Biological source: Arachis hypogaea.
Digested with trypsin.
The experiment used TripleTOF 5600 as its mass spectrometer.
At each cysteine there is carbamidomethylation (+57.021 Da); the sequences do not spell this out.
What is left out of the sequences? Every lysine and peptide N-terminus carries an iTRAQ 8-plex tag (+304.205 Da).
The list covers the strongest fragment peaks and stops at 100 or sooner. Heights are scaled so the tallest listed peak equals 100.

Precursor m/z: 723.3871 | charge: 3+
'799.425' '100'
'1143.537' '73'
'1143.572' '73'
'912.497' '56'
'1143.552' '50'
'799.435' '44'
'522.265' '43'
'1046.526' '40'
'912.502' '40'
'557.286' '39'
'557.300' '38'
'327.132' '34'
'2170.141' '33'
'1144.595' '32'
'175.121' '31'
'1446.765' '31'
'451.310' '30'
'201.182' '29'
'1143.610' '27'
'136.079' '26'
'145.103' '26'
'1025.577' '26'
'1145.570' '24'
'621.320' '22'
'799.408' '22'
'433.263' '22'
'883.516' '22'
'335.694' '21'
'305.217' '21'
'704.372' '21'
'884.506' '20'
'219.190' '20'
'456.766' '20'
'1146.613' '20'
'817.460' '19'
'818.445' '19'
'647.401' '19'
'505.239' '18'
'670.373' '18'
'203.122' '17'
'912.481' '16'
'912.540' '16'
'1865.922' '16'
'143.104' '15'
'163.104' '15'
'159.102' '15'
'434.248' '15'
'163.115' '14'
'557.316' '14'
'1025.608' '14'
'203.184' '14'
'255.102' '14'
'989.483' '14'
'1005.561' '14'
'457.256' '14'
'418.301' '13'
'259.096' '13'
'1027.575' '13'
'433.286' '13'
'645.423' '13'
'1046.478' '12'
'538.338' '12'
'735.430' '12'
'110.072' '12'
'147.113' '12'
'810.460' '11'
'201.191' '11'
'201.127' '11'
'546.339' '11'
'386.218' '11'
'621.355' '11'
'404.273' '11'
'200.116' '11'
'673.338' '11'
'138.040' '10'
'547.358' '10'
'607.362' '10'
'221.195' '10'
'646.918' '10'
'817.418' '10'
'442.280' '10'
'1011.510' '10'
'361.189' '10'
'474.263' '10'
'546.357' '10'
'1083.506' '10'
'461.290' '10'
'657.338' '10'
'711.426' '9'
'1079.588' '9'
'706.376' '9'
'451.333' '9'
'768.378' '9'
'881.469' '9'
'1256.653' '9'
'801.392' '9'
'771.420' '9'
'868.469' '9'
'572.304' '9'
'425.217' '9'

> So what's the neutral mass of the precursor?
Neutral mass = 3 × (m/z − 1.00728) = 2167.139 Da.

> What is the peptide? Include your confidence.
1. HDLELLPGGDLTEIGER (prob. 0.99)

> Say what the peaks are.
{"b4": 799.425, "y11": 1143.572, "y7-H2O": 799.435, "y10": 1046.526, "b5": 912.502, "b2": 557.300, "internal PGGD": 327.132, "y1": 175.121, "b11-H2O": 1446.765, "b3^2": 335.694, "b5^2": 456.766, "b3": 670.373, "b6": 1025.608, "y9": 989.483, "imm(H)": 110.072, "b1": 442.280, "y3": 361.189, "y4": 474.263, "y12": 1256.653}

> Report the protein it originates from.
ABC-type xenobiotic transporter (Ahy_A10g051313, A0A445BCC1), residues 727 to 743.

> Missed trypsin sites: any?
No.

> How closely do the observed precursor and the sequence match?
Since the calculated m/z is 723.3882, the error works out to -1.5 ppm.

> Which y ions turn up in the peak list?
y1, y3, y4, y9, y10, y11 and y12.